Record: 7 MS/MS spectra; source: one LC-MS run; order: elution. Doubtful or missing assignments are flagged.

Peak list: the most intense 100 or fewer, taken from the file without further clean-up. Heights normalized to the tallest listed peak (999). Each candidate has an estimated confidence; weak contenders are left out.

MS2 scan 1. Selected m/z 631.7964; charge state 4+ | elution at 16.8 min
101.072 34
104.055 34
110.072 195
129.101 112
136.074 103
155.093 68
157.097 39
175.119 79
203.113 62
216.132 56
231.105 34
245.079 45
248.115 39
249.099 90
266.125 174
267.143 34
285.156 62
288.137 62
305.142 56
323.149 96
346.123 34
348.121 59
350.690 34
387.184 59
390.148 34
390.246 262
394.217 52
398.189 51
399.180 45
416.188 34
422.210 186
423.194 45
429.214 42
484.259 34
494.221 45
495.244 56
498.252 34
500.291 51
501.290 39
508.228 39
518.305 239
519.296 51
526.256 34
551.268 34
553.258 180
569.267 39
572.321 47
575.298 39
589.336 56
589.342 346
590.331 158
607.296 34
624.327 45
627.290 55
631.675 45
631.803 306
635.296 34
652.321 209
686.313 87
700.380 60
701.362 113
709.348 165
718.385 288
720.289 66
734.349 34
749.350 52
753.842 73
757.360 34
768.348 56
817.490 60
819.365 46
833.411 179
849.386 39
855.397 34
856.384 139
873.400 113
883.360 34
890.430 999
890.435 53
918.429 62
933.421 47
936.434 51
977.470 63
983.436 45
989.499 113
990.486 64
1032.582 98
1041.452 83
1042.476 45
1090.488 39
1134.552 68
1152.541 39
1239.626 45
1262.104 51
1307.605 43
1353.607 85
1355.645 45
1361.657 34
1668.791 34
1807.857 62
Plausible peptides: unknown

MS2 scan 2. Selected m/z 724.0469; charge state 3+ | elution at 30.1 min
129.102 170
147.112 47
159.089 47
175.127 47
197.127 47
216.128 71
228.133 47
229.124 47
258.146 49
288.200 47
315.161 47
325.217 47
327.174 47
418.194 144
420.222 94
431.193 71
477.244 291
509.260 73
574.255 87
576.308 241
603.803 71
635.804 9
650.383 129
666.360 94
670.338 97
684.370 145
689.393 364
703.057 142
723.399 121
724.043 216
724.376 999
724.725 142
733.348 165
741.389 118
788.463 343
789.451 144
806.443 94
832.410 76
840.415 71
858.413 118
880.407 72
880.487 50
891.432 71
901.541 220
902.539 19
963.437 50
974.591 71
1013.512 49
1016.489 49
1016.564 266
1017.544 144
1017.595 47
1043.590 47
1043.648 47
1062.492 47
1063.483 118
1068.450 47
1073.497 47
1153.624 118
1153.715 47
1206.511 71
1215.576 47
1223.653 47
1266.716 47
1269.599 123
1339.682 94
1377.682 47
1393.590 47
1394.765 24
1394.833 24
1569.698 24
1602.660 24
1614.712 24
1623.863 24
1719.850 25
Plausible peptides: unassigned

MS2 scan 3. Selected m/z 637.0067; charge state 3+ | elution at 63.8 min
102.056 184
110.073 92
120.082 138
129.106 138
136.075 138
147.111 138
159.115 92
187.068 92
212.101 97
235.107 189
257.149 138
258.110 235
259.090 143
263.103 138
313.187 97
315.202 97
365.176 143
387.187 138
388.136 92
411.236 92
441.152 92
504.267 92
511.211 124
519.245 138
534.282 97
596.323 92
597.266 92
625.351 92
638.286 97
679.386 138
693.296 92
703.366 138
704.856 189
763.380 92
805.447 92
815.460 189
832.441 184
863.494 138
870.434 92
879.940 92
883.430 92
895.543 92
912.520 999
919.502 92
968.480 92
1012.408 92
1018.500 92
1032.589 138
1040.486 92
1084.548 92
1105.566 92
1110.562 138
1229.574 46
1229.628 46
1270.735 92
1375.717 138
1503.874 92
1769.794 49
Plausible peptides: none found

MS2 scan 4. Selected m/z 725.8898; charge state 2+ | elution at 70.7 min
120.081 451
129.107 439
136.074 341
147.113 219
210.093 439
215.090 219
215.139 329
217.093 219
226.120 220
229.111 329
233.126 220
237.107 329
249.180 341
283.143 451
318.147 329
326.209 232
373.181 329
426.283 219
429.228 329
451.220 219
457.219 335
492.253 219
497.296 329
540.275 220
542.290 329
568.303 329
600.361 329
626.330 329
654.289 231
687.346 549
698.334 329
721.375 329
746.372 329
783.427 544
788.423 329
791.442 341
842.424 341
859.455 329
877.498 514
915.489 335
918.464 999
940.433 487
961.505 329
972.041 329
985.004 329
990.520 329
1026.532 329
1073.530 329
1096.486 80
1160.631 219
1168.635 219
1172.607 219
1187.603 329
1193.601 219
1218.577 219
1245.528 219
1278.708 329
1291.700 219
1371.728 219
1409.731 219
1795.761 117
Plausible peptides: unassigned

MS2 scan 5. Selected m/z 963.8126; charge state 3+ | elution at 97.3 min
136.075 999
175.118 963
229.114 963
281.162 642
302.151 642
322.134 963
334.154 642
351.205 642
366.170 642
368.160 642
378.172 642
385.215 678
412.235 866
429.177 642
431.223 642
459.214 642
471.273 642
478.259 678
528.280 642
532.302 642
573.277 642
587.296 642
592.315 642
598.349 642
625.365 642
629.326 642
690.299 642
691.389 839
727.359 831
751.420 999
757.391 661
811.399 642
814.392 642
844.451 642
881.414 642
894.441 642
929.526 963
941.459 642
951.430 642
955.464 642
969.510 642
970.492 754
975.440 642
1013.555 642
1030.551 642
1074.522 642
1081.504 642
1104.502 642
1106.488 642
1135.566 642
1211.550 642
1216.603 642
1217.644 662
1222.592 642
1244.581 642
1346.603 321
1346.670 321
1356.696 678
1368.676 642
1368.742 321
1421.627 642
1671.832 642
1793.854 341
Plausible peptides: no peptide assigned

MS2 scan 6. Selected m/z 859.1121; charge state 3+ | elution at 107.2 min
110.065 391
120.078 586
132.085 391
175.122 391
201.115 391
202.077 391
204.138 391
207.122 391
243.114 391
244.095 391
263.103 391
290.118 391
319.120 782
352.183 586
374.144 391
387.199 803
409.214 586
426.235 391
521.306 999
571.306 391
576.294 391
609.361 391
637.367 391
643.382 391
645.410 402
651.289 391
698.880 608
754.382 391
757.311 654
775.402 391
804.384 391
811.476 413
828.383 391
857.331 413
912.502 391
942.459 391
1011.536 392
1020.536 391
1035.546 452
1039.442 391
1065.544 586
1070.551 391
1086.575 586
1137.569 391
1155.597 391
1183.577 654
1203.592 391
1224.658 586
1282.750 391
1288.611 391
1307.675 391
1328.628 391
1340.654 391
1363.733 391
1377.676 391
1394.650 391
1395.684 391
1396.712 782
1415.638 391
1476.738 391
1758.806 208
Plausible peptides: unidentified

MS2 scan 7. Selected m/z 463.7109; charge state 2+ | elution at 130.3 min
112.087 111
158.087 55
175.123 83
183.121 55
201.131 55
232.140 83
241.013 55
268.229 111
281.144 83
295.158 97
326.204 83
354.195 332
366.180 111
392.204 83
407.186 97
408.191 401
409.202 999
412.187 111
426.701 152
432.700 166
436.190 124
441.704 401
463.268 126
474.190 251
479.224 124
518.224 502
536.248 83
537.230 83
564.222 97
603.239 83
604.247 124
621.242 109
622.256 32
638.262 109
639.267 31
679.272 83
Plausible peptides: none found

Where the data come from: Sample origin: Cyprinus carpio. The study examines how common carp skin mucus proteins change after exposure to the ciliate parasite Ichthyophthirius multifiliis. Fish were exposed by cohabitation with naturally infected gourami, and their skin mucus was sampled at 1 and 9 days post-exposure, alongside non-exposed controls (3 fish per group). Recorded for this sample: material: skin mucus; treatment: non-exposed control; group: non-exposed control. Proteolytic enzyme: trypsin. Tandem mass spectra were obtained on TripleTOF 5600.